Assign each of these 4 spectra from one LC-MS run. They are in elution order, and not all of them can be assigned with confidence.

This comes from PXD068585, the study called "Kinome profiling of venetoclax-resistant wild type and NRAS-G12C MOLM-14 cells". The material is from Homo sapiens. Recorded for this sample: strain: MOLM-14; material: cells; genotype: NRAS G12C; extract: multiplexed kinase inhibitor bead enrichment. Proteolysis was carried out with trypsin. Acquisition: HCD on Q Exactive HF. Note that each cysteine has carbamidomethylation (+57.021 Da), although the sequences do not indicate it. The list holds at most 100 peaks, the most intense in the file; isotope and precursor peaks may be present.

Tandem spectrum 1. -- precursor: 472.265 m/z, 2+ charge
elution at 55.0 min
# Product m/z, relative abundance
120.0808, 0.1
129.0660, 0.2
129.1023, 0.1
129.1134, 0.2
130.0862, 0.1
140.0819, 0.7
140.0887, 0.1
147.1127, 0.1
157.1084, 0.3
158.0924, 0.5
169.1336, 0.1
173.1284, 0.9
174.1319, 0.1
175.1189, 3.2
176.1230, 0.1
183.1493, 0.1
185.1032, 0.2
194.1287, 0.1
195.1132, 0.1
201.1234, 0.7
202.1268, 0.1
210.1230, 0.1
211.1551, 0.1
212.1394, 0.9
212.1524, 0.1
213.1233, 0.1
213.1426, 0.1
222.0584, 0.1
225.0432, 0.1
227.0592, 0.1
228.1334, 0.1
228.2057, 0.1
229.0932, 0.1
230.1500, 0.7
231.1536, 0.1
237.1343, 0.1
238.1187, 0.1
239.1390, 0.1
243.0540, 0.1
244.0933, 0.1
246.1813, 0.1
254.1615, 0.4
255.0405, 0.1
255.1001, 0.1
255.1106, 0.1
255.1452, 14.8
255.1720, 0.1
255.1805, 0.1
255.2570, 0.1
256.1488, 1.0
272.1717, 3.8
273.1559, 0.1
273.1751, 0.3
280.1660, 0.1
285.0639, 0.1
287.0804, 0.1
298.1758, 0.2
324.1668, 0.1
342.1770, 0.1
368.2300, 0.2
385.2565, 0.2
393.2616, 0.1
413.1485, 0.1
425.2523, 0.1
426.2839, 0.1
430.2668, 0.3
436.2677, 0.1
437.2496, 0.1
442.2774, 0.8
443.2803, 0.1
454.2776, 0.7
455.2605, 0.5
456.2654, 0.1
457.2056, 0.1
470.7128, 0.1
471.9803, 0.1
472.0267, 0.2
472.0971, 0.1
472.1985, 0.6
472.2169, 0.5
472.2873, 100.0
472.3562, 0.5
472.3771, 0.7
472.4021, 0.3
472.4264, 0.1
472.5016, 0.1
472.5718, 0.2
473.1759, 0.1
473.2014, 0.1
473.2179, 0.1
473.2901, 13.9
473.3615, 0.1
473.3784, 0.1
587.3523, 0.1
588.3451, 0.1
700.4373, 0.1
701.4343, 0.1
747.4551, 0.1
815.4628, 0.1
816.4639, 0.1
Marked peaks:
- 147.11: y1 +K
- 246.18: y2 +V
- 587.35: y5 +NNI
- 700.44: y6 +L
- 815.46: y7 +D
- 129.07: b2 +GA
- 244.09: b3 +D
- 129.10: y1-H2O
- 130.09: y1-NH3
- 701.43: y6 isotope
- 816.46: y7 isotope
Possible sequences:
  GADLNNIVK	possible, 60%

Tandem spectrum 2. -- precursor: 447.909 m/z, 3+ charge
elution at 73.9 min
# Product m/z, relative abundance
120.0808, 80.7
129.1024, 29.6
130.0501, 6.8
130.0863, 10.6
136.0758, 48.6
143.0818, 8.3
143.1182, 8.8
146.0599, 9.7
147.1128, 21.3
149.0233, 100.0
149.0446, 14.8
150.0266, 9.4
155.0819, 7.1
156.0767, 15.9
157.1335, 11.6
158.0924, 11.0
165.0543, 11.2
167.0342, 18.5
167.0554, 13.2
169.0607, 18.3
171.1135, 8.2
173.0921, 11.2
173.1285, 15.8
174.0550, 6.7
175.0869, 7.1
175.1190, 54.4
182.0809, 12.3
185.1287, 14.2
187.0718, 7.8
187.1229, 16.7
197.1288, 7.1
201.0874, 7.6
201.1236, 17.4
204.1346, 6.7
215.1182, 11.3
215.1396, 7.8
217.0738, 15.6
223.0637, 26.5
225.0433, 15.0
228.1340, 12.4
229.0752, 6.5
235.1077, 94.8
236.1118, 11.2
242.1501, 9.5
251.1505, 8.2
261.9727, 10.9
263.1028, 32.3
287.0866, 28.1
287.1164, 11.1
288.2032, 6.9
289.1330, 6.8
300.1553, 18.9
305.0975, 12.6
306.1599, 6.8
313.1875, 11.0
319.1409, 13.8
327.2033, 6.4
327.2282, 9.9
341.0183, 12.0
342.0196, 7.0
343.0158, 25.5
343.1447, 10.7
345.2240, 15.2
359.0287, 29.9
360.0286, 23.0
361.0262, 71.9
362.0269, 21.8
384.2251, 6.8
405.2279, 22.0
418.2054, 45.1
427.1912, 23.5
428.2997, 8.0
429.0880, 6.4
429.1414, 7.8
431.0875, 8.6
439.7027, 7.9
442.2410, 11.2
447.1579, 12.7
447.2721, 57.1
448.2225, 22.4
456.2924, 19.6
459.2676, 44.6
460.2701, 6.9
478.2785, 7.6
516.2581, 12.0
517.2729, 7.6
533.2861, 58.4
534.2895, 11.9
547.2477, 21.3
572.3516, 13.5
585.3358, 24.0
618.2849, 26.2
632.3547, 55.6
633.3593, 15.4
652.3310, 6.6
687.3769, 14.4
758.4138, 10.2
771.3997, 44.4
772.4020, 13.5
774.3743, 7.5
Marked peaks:
- 175.12: y1 +R
- 418.21: y4 +GGE
- 547.25: y5 +E
- 618.28: y6 +A
- 774.37: y8 +GV
- 143.08: b2 +AA
- 384.23: b4 +LQ
- 158.09: y1-NH3
Possible sequences:
  AALQALGVAEGGER	probable, 90%
Matched intensity: 9%; From protein: Phosphatidylinositol 3-kinase regulatory subunit beta (PIK3R2, O00459); Protein's organism: Homo sapiens; Residues whose order the peaks leave open: L3-Q4, A5-L6, G7-V8, G11-E13

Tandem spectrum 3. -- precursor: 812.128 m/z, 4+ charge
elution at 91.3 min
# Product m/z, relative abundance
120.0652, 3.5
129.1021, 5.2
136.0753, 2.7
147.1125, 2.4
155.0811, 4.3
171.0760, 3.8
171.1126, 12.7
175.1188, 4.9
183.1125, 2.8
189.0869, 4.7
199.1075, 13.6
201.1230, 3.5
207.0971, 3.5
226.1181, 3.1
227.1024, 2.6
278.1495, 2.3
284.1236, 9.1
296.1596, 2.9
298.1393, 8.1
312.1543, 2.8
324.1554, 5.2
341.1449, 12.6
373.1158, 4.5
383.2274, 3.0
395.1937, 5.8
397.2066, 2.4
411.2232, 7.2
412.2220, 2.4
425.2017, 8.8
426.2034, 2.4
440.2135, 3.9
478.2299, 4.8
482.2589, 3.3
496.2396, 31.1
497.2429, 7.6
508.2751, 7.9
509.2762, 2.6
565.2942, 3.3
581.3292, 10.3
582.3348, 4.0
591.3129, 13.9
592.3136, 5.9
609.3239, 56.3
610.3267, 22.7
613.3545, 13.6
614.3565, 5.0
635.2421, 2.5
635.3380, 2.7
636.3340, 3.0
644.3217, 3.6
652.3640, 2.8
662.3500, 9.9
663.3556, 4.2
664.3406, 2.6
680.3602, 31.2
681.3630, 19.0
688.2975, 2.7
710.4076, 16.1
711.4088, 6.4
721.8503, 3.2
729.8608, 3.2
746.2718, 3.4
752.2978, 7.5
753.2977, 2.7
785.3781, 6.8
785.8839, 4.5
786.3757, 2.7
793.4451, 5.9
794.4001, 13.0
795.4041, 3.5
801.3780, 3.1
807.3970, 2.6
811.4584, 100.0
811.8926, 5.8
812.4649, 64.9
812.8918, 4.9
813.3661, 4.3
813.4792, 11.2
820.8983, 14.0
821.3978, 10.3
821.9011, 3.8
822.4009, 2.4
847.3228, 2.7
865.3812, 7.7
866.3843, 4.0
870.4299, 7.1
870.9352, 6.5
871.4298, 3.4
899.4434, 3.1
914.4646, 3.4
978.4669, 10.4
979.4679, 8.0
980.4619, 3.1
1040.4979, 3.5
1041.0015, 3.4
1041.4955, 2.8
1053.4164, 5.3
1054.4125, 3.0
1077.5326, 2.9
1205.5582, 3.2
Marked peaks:
- 120.07: y1 +T
- 207.10: y2 +S
- 1053.42: y10
- 635.34: b5
- 785.38: b14 2+
- 820.90: b15 2+ +A
- 870.43: b16 2+ +V
- 1040.50: b20 2+
- 189.09: y2-H2O
- 136.08: imm Y
- 785.88: b14 2+ isotope
- 821.40: b15 2+ isotope
- 821.90: b15 2+ 2nd isotope
- 822.40: b15 2+ 3rd isotope
- 870.94: b16 2+ isotope
- 871.43: b16 2+ 2nd isotope
- 1041.00: b20 2+ isotope
- 1041.50: b20 2+ 2nd isotope
- 1054.41: y10 isotope
Possible sequences:
  KYTELPHGAISEDQAVGPADIPCDSTGQTST	probable, 90%
Matched intensity: 11%; From protein: dCTP pyrophosphatase 1 (DCTPP1, Q9H773); Protein's organism: Homo sapiens; Residues whose order the peaks leave open: K1-L5, P6-Q14, G17-D20, P22-T29

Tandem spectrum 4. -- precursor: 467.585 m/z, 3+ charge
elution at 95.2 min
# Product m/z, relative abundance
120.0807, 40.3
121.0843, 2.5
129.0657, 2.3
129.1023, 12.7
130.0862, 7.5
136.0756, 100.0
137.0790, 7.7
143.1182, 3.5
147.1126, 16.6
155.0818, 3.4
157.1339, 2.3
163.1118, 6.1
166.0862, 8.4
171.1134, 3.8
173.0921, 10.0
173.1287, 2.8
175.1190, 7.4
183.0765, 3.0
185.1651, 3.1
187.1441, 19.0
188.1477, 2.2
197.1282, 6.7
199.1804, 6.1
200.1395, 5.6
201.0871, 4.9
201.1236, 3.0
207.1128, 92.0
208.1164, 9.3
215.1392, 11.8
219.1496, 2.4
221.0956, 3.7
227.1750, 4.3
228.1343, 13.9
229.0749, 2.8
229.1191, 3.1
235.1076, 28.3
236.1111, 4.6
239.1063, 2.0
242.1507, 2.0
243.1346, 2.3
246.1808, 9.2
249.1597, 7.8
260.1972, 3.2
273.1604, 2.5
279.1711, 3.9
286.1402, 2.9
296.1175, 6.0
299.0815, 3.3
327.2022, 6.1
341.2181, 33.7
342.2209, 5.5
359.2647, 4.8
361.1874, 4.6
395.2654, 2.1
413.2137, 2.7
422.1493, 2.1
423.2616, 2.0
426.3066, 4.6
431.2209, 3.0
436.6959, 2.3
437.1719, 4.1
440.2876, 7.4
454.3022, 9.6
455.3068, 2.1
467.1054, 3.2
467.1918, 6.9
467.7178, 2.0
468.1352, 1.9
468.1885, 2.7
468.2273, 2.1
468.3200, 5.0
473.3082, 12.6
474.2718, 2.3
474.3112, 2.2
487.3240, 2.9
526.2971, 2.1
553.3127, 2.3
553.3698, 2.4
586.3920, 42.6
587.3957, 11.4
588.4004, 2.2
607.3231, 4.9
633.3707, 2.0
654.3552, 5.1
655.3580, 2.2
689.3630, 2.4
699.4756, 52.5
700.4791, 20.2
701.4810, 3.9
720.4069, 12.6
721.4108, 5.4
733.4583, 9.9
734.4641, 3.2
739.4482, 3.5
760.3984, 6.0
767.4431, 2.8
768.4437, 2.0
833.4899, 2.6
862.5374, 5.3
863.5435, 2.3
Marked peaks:
- 147.11: y1 +K
- 413.21: y3 +HE
- 207.11: y3 2+
- 526.30: y4 +I
- 689.36: y5 +Y
- 760.40: y6 +A
- 243.13: b2 +EI
- 129.10: y1-H2O
- 130.09: y1-NH3
- 215.14: a2
- 242.15: internal GLA
- 286.14: internal LDG
- 136.08: imm Y
- 137.08: imm Y isotope
Possible sequences:
  EILDGLAYIHEK	confident, 98%
Matched intensity: 31%; From protein: eIF-2-alpha kinase GCN2 (EIF2AK4, Q9P2K8); Protein's organism: Homo sapiens; Residues whose order the peaks leave open: E1-I2, L3-L6, H10-E11